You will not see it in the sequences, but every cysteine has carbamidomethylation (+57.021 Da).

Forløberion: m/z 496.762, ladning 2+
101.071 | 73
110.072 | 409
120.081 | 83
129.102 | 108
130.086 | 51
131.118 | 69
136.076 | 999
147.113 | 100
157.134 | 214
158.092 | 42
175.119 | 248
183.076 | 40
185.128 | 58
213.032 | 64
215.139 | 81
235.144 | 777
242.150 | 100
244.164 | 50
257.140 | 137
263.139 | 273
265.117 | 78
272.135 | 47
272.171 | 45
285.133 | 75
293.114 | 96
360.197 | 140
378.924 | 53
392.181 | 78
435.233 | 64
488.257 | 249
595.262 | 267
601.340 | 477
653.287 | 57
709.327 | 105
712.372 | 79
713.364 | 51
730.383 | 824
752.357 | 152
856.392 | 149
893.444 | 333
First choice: VYELQANR (near certain)
Modified residues: none
Molecular formula: C43H69N13O14
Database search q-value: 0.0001
Order taken from the database: A6-N7
Interpreted peaks: 101.07: imm Q | 136.08: imm Y | 158.09: y1-NH3 | 175.12: y1 | 235.14: a2 | 242.15: int(LQ) | 263.14: b2 | 265.12: int(YE-CO) | 272.14: y2-NH3 | 293.11: int(YE) | 360.20: y3 | 392.18: b3 | 488.26: y4 | 601.34: y5 | 712.37: y6-H2O | 730.38: y6 | 893.44: y7

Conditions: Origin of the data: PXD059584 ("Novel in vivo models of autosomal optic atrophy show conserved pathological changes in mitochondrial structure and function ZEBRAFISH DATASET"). Species: Danio rerio. Experimental condition: material: larval heads. The peptides result from digestion with trypsin. The measurements were made on Q Exactive. Charge deconvolution was applied to those fragments whose charge was readable.